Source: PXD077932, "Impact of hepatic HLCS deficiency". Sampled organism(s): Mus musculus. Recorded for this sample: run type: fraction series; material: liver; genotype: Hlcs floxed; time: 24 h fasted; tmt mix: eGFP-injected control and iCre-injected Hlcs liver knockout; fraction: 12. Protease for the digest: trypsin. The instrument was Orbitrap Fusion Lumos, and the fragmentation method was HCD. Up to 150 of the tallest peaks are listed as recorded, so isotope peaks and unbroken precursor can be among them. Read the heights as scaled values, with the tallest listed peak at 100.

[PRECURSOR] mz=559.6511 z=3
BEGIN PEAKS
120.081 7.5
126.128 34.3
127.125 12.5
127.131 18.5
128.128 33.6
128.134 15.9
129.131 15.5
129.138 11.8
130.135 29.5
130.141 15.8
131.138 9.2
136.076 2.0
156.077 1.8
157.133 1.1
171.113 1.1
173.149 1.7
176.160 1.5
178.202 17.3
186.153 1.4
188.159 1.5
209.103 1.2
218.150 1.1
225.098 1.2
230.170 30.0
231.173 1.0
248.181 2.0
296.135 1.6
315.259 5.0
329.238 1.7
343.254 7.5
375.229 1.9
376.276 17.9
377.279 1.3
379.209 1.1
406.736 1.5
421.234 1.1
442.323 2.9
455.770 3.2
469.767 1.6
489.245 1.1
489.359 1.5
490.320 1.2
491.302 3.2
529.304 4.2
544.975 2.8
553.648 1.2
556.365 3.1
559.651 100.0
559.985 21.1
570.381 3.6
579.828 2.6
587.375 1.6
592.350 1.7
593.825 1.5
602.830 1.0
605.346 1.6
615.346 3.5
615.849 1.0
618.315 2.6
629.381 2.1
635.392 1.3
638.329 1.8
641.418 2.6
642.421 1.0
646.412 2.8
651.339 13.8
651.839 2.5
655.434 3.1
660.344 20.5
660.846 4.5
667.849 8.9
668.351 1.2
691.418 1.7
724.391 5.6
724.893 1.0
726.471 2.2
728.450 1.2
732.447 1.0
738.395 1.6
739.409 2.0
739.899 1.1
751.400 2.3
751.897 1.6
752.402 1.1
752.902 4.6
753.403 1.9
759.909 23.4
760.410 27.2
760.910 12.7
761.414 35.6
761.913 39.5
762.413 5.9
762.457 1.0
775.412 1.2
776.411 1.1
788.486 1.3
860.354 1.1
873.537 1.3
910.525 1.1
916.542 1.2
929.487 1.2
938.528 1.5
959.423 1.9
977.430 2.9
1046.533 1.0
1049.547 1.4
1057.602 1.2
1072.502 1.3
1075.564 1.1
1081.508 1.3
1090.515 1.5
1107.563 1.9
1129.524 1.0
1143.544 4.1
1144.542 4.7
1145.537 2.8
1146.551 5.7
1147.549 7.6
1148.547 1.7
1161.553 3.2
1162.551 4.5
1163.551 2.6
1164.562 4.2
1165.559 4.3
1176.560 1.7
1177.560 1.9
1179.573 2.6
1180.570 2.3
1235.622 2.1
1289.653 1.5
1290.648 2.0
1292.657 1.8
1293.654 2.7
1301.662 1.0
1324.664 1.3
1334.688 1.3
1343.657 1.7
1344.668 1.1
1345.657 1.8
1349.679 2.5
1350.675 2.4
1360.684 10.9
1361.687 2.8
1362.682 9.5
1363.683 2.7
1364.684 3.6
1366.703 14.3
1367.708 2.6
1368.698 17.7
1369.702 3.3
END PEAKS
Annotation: no ion series assigned
Likeliest peptide: unidentified